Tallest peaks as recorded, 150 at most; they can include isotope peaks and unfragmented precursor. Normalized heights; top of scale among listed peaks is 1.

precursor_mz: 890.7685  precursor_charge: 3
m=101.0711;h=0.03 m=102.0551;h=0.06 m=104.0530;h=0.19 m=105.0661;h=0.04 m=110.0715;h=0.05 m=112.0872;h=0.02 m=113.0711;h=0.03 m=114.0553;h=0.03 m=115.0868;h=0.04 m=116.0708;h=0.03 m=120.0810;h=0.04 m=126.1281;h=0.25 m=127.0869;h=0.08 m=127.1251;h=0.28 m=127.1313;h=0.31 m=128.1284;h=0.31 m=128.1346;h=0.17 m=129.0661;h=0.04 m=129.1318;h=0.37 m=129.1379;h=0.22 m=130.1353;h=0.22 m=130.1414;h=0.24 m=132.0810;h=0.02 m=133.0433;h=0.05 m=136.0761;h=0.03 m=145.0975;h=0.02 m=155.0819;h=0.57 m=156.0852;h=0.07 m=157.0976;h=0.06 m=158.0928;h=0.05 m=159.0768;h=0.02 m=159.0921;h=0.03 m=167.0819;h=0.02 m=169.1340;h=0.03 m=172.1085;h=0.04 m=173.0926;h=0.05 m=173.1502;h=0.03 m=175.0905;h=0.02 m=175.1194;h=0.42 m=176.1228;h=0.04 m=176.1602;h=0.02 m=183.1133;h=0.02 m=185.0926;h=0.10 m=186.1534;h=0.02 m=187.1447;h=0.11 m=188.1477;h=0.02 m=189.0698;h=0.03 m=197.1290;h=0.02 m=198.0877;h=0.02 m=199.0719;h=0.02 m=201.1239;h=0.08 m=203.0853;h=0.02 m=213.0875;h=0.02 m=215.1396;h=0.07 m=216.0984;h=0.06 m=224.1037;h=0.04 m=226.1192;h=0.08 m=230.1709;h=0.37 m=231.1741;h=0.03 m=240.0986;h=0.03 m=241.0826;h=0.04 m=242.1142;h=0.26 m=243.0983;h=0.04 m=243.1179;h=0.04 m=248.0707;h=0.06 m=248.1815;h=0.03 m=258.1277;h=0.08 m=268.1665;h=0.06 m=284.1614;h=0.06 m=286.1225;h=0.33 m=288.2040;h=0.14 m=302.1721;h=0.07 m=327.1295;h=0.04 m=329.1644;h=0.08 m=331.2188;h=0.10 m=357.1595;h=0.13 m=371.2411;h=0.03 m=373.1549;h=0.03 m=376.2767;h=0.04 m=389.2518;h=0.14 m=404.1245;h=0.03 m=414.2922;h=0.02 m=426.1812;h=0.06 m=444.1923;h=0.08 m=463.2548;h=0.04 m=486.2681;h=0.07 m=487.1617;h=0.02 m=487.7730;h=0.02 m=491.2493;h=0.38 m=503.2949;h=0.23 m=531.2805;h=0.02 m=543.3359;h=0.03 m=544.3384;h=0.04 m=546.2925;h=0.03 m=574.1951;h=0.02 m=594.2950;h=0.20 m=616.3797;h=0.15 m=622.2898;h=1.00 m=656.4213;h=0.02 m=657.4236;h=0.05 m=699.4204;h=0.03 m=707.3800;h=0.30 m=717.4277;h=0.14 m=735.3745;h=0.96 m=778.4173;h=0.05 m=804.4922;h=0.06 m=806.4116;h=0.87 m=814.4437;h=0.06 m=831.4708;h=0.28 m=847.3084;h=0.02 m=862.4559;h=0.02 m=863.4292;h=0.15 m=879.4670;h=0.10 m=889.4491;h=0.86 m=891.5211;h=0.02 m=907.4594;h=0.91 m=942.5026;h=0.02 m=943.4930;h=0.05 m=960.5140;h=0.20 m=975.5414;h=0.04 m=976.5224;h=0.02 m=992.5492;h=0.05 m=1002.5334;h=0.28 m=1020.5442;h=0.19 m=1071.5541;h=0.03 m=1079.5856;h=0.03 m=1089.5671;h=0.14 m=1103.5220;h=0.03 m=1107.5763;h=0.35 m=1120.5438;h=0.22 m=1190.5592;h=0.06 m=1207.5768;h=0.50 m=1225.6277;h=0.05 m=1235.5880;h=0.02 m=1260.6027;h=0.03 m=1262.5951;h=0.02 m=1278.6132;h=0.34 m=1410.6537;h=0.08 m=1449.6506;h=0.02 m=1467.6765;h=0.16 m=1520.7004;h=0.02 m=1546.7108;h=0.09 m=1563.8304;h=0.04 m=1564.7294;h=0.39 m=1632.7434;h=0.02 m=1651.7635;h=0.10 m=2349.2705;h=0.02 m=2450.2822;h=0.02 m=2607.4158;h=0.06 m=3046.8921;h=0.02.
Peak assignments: y1 at 175.1194, y2 at 288.2040, y3 at 389.2518, y4 at 503.2949, y5 at 616.3797, y6 at 717.4277, y7 at 831.4708, y8 at 960.5140, y9 at 1120.5438, y10 at 1207.5768, y11 at 1278.6132, b1 at 331.2188, b2 at 491.2493, b3 at 622.2898, b4 at 735.3745, b5 at 806.4116, b6 at 907.4594, b7 at 1020.5442, b8 at 1107.5763, y1-NH3 at 158.0928, y3-H2O at 371.2411, y4-NH3 at 486.2681, y6-H2O at 699.4204, y7-NH3 at 814.4437, y8-H2O at 942.5026, y8-NH3 at 943.4930, y9-NH3 at 1103.5220, y10-NH3 at 1190.5592, y11-H2O at 1260.6027, y13-NH3 at 1449.6506, y14-NH3 at 1546.7108, y15-H2O at 1632.7434, b7-H2O at 1002.5334, b8-H2O at 1089.5671, a2 at 463.2548, a3 at 594.2950, a4 at 707.3800, a5 at 778.4173, a6 at 879.4670, a7 at 992.5492, a8 at 1079.5856, PG-CO internal at 127.0869, AT-CO internal at 145.0975, PG internal at 155.0819, SP-CO internal at 157.0976, AS internal at 159.0768, SP-H2O internal at 167.0819, AT internal at 173.0926, MA-CO internal at 175.0905, IS-H2O internal at 183.1133, SP internal at 185.0926, TI-CO internal at 187.1447, GM internal at 189.0698, TI-H2O internal at 197.1290, NT-H2O internal at 198.0877, IS internal at 201.1239, MA internal at 203.0853, TI internal at 215.1396, NT internal at 216.0984, SPG-H2O internal at 224.1037, SPG internal at 242.1142, SC(+57.02) internal at 248.0707, TIS-H2O internal at 284.1614, PGM internal at 286.1225, TIS internal at 302.1721, PGMA internal at 357.1595, SPGM internal at 373.1549, C(+57.02)EN internal at 404.1245, PGMAS internal at 444.1923, Imm-E at 102.0551, Imm-M at 104.0530, Imm-R-NH3 at 112.0872, Imm-C(cam) at 133.0433, whole tag at 230.1709, reporter ion at 126.1281, reporter ion at 127.1251, reporter ion at 127.1313, reporter ion at 128.1284, reporter ion at 128.1346, reporter ion at 129.1318, reporter ion at 129.1379, reporter ion at 130.1353, reporter ion at 130.1414, PG internal isotope at 156.0852, y1 isotope at 176.1228, TI-CO internal isotope at 188.1477, whole tag isotope at 231.1741, SPG internal isotope at 243.1179
Suggested sequence: (+229.16)-TC(+57.02)MIATISPGMASC(+57.02)ENTLNTLR - confident, 99%
Formula: C106[13C]4H189N30[15N]O37S4 | Theoretical neutral mass: 2669.2848 Da | Cleavages seen: 19 of 21

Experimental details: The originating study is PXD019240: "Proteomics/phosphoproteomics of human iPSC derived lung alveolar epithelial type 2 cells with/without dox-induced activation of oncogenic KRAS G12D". Sample species: Homo sapiens. Conditions of this sample: strain: iPSC line with NKX2-1 GFP and SFTPC tdTomato reporters; material: iPSC-derived alveolar epithelial type 2 cells; genotype: doxycycline-inducible KRAS G12D in AAVS1; extract: whole proteome; tmt mix: doxycycline vs vehicle. Proteins were digested with trypsin. Instrument: Q Exactive HF-X. Note that fragments of known charge are reported as if singly charged.